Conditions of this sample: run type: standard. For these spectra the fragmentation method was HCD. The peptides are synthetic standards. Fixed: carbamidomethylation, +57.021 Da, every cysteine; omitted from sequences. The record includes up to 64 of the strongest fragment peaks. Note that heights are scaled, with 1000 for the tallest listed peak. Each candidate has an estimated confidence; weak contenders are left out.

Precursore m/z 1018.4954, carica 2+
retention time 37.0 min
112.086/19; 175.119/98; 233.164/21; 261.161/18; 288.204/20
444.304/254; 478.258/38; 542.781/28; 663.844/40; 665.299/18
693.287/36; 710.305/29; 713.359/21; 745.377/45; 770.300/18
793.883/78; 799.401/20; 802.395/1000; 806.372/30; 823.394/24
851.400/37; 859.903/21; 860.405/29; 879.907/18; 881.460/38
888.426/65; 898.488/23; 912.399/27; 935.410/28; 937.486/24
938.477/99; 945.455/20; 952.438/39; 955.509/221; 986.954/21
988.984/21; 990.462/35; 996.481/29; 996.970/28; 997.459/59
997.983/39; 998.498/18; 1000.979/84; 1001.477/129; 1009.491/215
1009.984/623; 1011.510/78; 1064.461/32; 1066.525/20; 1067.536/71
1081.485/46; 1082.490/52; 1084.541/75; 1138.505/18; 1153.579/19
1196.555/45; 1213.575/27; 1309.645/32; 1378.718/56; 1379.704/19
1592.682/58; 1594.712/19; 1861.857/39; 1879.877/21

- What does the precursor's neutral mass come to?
  2034.976 Da. Working: subtract the proton mass 1.00728 from the m/z, then multiply by 2.

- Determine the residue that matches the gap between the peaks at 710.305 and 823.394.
  gap=113.089; residue=leucine or isoleucine (L/I); residue mass=113.084

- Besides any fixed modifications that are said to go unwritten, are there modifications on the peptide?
  No.

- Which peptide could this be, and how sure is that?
  FLGDNYLEEGPAGNDIRR
ID confidence: 99%
Alternatives: none found

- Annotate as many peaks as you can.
  175.119 (y1) | 444.304 (y3) | 898.488 (y8) | 955.509 (y9) | 478.258 (y9(2+)) | 1084.541 (y10) | 542.781 (y10(2+)) | 1213.575 (y11) | 663.844 (y12(2+)) | 745.377 (y13(2+)) | 802.395 (y14(2+)) | 859.903 (y15(2+)) | 888.426 (y16(2+)) | 261.161 (b2) | 710.305 (b6) | 823.394 (b7) | 952.438 (b8) | 1081.485 (b9) | 1138.505 (b10) | 1592.682 (b15) | 1861.857 (b17) | 713.359 (y6-17) | 881.460 (y8-17) | 937.486 (y9-18) | 938.477 (y9-17) | 1066.525 (y10-18) | 1067.536 (y10-17) | 1196.555 (y11-17) | 1309.645 (y12-17) | 793.883 (y14-17(2+)) | 851.400 (y15-17(2+)) | 879.907 (y16-17(2+)) | 693.287 (b6-17) | 806.372 (b7-17) | 935.410 (b8-17) | 1064.461 (b9-17) | 233.164 (a2) | 1009.491 (prec-18(2+)) | 1009.984 (prec-17(2+)) | 112.086 (immonium R-17) | 860.405 (y15(2+) isotope) | 1082.490 (b9 isotope)

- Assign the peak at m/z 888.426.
  The peak at m/z 888.426 belongs to y16(2+), i.e. the last 16 residues (GDNYLEEGPAGNDIRR), charge 2+.